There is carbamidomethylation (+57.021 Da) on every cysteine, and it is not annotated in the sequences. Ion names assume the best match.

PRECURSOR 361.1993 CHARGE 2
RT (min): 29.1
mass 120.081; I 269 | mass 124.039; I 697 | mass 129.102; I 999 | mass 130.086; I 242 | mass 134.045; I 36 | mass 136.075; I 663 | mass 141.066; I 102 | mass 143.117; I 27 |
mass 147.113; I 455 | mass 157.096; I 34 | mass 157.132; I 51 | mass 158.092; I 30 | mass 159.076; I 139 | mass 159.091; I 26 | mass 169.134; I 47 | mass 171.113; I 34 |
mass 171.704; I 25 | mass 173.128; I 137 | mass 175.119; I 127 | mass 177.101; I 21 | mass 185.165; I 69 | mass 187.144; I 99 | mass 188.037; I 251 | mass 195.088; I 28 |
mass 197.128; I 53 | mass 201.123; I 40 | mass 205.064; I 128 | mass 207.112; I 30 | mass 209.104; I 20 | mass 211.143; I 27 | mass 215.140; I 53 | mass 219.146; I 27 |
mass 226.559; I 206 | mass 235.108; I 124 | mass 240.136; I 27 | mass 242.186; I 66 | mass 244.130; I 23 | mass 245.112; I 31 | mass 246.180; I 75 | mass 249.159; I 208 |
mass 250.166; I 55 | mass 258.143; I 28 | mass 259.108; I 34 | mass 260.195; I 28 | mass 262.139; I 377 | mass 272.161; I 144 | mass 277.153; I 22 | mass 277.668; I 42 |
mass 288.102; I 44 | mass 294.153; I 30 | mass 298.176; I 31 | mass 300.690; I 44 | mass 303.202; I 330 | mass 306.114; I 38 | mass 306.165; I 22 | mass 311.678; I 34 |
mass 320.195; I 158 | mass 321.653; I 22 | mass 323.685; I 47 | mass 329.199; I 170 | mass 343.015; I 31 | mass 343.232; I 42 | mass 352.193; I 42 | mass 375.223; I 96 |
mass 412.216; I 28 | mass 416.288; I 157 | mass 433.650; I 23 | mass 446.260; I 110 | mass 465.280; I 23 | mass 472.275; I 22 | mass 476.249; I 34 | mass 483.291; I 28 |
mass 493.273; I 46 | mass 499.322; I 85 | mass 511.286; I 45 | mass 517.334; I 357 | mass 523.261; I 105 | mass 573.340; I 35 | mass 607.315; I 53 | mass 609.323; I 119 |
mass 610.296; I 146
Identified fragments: y(1) at 147.113, y(2) at 246.180, y(3) at 303.202, y(4) at 416.288, y(5) at 517.334, b(2) at 205.064, b(3) at 306.114, y(1)-18 at 129.102, y(1)-17 at 130.086, y(5)-18 at 499.322, y(5)-18^2 at 250.166, y(6)-18^2 at 323.685, b(2)-64 at 141.066, b(3)-18 at 288.102, b(5)-64 at 412.216, b(6)-64 at 511.286, precursor-64^2 at 329.199, precursor-18^2 at 352.193, int(TIG) at 272.161
Match: GM[Oxidation]TIGVK, 0.99
Chemical formula: C30H56N8O10S
Error: +0.0 ppm
Share of listed intensity explained: 39%
Bonds covered: 5 of 6
Precursor neutral mass: 720.384 Da

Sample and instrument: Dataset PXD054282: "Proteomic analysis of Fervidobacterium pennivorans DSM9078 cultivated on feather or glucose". The sample was obtained from Fervidobacterium pennivorans DSM 9078. Experimental condition: strain: DSM 9078; genome: CP003260. Enzymatic digestion was performed using trypsin. The mass spectrometer used for acquisition was Orbitrap Exploris 480.